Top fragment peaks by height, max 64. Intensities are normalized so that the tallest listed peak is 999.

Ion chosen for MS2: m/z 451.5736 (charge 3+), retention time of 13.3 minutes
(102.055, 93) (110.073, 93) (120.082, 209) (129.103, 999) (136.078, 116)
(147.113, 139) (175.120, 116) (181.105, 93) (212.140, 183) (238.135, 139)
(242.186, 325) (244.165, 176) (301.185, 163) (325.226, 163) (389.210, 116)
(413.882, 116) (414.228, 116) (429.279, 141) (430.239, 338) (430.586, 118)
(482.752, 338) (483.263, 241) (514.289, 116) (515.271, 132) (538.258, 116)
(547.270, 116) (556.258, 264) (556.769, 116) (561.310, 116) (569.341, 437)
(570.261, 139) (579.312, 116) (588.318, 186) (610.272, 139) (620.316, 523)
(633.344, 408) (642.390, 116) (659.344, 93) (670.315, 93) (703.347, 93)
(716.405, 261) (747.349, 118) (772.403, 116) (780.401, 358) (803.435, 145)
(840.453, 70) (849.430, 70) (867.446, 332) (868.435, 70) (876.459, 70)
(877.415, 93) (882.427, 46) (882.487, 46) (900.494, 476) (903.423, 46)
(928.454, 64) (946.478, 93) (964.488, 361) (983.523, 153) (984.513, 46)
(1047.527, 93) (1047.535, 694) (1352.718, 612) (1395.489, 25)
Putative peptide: IKM(+15.99)PSFGM(+15.99)KGPK
Confidence in the match: 0.50
Not ruled out: LKM(+15.99)PSFGM(+15.99)KGPK 0.50
These differ only by I and L, which have the same mass.
Precursor neutral mass: 1351.699 Da
Assignments for the leading candidate:
* 120.08 = imm. F
* 129.10 = y1-H2O
* 147.11 = y1
* 242.19 = b2
* 244.17 = y2
* 301.19 = y3
* 389.21 = b7++
* 413.88 = y11+++
* 429.28 = y4
* 430.24 = p-CH4SO+++
* 482.75 = y9++
* 547.27 = y10-H2O++
* 556.26 = y10++
* 569.34 = y6-CH4SO
* 588.32 = y11-CH4SO++
* 620.32 = y11++
* 633.34 = y6
* 703.35 = b6-NH3
* 716.41 = y7-CH4SO
* 780.40 = y7
* 803.44 = y8-CH4SO
* 849.43 = y8-H2O
* 867.45 = y8
* 900.49 = y9-CH4SO
* 946.48 = y9-H2O
* 964.49 = y9
* 1047.53 = y10-CH4SO

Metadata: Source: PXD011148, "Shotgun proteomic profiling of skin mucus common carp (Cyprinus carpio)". Sample species: Cyprinus carpio. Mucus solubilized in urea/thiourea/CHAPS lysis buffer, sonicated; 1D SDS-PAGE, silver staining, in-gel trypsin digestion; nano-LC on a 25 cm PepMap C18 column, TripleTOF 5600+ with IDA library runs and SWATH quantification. Experimental condition: material: skin mucus; treatment: non-exposed control; group: non-exposed control. Protease: trypsin. Data acquired on TripleTOF 5600.